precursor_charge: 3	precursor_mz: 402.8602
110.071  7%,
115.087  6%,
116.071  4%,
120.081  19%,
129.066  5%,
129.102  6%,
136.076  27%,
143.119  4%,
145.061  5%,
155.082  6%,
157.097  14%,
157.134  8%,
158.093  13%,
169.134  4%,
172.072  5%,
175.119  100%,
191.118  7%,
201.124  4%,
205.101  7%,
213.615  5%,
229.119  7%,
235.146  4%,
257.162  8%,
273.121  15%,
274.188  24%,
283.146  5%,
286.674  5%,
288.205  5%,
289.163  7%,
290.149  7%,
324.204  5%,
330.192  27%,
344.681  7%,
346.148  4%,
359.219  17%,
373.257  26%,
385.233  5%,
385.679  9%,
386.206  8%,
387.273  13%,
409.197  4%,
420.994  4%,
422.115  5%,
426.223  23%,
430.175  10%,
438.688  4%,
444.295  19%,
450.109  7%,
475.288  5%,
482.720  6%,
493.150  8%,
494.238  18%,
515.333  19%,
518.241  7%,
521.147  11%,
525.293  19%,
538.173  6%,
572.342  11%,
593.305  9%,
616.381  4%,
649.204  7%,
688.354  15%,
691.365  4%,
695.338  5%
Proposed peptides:
* DGQAFYVHNR (confidence 99%)
Elemental formula: C53H75N17O16
Error: +0.8 ppm
Share of listed intensity explained: 39%
Species: Mycobacterium tuberculosis
Residues the ladder does not order: D1-F5
Ions assigned:
  175.119 y1
  289.163 y2
  426.223 y3
  213.615 y3²⁺
  525.293 y4
  688.354 y5
  344.681 y5²⁺
  158.093 y1-NH3
  409.197 y3-NH3
  205.101 y3-NH3²⁺
  145.061 a2
  273.121 a3
  110.071 H immonium
  120.081 F immonium
  136.076 Y immonium

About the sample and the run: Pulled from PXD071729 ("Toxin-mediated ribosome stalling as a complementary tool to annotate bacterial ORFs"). Origin (species): Mycobacterium tuberculosis H37Rv. The digestion used trypsin. Run on Orbitrap Eclipse.